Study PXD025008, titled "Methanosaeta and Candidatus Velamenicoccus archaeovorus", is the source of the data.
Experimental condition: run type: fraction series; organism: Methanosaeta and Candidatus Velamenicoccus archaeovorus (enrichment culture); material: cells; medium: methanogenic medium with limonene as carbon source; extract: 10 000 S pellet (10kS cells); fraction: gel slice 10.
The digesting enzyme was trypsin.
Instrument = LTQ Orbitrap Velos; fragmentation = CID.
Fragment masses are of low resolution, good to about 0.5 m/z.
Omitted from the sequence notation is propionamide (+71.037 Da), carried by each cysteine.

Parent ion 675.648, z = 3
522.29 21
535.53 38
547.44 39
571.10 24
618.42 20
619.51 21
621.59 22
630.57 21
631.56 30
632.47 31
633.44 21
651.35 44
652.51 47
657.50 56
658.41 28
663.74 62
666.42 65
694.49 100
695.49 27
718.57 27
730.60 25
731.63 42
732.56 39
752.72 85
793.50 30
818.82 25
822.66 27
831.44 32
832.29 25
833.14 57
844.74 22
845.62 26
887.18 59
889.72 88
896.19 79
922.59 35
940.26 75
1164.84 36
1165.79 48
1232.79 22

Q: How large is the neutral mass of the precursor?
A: Computed: 2023.922 Da. Method: (m/z − 1.00728) × 3.

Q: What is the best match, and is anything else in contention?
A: AYESAFDTAM[+15.9949]EVFWLTK
Reliability: almost certain, 99%

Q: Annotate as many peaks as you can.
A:
522.29 b5
535.53 y8²⁺
547.44 y4
571.10 y9²⁺
621.59 y10²⁺
651.35 b6-H2O
657.50 b12-H2O²⁺
666.42 b12²⁺
694.49 y5
695.49 y5 M+1
752.72 y12²⁺
793.50 y6
822.66 y14-H2O²⁺
831.44 y14²⁺
833.14 b14²⁺
889.72 b15²⁺
896.19 y15²⁺
922.59 y7
940.26 b16²⁺
1232.79 b11

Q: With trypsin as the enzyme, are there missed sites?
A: Missed sites: 0.